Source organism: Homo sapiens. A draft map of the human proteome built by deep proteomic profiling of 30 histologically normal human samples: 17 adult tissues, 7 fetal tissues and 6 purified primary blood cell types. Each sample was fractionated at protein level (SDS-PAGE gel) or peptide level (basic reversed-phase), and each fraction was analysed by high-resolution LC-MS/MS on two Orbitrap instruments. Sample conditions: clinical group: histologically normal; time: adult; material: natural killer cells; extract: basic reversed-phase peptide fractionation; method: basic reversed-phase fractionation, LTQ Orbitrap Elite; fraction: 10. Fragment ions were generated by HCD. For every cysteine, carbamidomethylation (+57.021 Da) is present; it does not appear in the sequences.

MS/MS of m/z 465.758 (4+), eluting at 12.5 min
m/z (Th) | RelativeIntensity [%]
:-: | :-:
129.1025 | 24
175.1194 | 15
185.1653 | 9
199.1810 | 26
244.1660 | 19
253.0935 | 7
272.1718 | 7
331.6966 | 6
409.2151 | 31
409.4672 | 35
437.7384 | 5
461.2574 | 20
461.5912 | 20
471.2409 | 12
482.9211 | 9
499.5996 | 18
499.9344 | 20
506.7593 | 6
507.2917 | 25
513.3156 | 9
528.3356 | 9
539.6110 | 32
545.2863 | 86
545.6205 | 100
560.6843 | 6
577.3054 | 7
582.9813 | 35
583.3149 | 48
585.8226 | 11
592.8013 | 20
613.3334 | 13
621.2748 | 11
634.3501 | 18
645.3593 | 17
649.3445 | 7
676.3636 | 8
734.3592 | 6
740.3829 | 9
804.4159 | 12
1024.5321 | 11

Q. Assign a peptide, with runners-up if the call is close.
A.
* IIHDRPDITHPRHPR - firm

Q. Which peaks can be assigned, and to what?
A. 175.1194: y1, 199.1810: a2, 272.1718: y2, 331.6966: y5²⁺, 409.2151: y13⁴⁺, 409.4672: y13⁴⁺ iso1, 461.2574: y11³⁺, 461.5912: y11³⁺ iso1, 499.5996: y12³⁺, 499.9344: y12³⁺ iso1, 507.2917: y8²⁺, 545.2863: y13³⁺, 545.6205: y13³⁺ iso1, 582.9813: y14³⁺, 583.3149: y14³⁺ iso1, 613.3334: y10²⁺, 645.3593: y5-NH3, 740.3829: y12-NH3²⁺